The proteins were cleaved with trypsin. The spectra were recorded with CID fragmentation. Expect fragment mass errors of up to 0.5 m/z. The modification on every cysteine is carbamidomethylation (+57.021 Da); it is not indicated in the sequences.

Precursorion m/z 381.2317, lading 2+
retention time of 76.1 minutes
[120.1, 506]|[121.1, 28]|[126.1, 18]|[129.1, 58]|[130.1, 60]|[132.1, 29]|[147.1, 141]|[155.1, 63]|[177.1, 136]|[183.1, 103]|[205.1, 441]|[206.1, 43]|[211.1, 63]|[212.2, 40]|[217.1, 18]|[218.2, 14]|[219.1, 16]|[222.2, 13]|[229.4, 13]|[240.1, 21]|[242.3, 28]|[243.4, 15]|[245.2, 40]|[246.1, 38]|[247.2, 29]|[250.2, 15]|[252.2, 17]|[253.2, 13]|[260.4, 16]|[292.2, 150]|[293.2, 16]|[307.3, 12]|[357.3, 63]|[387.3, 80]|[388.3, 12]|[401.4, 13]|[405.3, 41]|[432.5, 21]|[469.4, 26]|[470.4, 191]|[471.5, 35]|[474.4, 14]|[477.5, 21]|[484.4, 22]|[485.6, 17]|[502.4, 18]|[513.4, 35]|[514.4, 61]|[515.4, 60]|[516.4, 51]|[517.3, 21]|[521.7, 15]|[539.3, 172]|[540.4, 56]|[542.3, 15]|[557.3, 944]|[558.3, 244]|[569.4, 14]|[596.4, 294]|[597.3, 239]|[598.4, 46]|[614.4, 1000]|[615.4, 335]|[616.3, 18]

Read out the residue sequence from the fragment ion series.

A precursor at m/z 381.2317 with charge 2+ means a neutral mass of 760.449 Da.

y series, C-terminal end first, starting from the mass of water plus a proton (19.018):
y1 147.1: +128.1 = K/Q
y3 357.3: +210.2 = a gap (could be L/I + P, in either order)
y4 470.4: +113.1 = L/I
y5 557.3: +86.9 = S
y6 614.4: +57.1 = G
MH+ exceeds the last y ion by 147.1, corresponding to F

b series, reading in from the N-terminus, initial value a proton (1.007):
b2 205.1: +204.1 = a gap (could be F + G, or G + M(+15.99), in either order)
b3 292.2: +87.1 = S
b4 405.3: +113.1 = L/I
Going from the last b ion to the whole peptide (MH+ minus water): 338.1 = an open gap

Result: FGSL<210.2>(K/Q), incomplete where a mass is shown. I and L are not distinguished.

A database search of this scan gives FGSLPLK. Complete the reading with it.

210.2: PL, 210.137 by calculation
Whole peptide: calculated 760.448 Da, measured 760.449.

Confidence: 99%
Peak labels:
mz,ion
129.1,y1-H2O
130.1,y1-NH3
147.1,y1
177.1,a2
205.1,b2
242.3,y2-H2O
292.2,b3
357.3,y3
387.3,b4-H2O
388.3,b4-H2O M+1
405.3,b4
470.4,y4
471.5,y4 M+1
484.4,b5-H2O
539.3,y5-H2O
557.3,y5
558.3,y5 M+1
596.4,y6-H2O
614.4,y6